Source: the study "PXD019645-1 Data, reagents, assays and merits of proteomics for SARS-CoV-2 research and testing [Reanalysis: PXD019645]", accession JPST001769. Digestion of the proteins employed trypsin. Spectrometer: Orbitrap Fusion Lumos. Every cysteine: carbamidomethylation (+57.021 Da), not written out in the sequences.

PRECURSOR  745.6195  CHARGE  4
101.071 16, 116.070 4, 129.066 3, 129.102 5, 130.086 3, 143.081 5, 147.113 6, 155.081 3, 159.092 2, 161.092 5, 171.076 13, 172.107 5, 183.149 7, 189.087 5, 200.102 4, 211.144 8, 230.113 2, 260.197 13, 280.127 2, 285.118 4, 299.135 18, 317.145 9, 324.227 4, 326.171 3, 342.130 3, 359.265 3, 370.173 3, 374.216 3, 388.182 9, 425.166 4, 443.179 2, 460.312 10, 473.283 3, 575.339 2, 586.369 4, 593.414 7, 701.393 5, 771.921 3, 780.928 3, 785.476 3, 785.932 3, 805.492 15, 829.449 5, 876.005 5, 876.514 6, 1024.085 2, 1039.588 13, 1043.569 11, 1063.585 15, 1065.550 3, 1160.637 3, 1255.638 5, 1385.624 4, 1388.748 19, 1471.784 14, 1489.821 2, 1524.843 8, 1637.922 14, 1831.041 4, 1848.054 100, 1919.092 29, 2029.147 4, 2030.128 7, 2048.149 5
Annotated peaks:
374.216 y(4)
473.283 y(5)
586.369 y(6)
701.393 y(7)
829.449 y(8)
1039.588 y(10)
1385.624 b(11)
101.071 immonium Q
159.092 immonium W
Best hit: FHAHYIAQCWAPEDTIPLQDLVAAGR
Probability: 90%
Modified residues: only the fixed ones
Calculated mass: 2978.4497 Da
Intensity explained: 11%
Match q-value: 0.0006
Measured neutral mass: 2978.449 Da
Residues the ladder does not order: F1-A11, P12-I16, P17-L18, A23-R26